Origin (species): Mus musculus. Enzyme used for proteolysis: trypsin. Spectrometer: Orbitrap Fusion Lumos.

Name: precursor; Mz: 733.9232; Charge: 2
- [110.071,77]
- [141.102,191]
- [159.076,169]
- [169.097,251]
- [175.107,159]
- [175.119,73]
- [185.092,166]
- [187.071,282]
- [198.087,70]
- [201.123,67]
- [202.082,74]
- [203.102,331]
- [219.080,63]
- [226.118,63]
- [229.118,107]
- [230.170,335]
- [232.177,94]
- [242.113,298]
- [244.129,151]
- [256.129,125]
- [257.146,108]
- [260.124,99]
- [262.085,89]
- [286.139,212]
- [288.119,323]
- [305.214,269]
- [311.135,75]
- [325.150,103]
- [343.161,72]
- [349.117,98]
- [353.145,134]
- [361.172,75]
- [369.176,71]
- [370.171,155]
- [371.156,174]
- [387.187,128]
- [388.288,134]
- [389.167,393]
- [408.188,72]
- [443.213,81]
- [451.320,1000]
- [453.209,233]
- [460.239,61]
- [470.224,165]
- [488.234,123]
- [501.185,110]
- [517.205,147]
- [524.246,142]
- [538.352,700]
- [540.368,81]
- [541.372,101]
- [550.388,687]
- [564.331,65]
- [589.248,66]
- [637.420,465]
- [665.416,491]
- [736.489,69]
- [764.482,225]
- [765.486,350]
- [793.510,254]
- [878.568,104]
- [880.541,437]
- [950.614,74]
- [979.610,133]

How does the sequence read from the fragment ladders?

In neutral form, the 2+ precursor at m/z 733.9232 has a mass of 1465.832 Da.

y series, C-terminal residue first, counted from water plus a proton (19.018):
y1 451.320: +432.302 = K(+304.21)
y2 538.352: +87.032 = S
y3 637.420: +99.068 = V
y4 736.489: +99.069 = V
y5 793.510: +57.021 = G
y6 880.541: +87.031 = S
y7 979.610: +99.069 = V
Step from the final y ion to the whole peptide (MH+): 487.23 = an unread stretch

Series: b; read from: N-terminus; start: a proton (1.007):
b2 203.102: +202.095 = a gap, perhaps A + M, or T + T
b3 260.124: +57.022 = G
b4 389.167: +129.043 = E
b5 488.234: +99.067 = V

Sequence with mass gaps: [202.095 Da]GEVVSGVVSK(tmtpro).

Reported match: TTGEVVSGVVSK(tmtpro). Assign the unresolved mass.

TT weighs 202.095, for the gap of 202.095.
The peptide's calculated mass is 1465.831 Da.

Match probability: 99%
Peak identities: 159.076 is internal-TG, 175.107 is a2, 185.092 is b2-H2O, 187.071 is internal-GE, 201.123 is internal-EV-CO, 203.102 is b2, 226.118 is internal-VSG-H2O, 229.118 is internal-EV, 242.113 is b3-H2O, 244.129 is internal-VSG, 260.124 is b3, 286.139 is internal-GEV, 288.119 is internal-TGE, 305.214 is whole tag, 361.172 is a4, 371.156 is b4-H2O, 387.187 is internal-TGEV, 389.167 is b4, 451.320 is y1, 460.239 is a5, 470.224 is b5-H2O, 488.234 is b5, 538.352 is y2, 637.420 is y3, 736.489 is y4, 793.510 is y5, 880.541 is y6, 979.610 is y7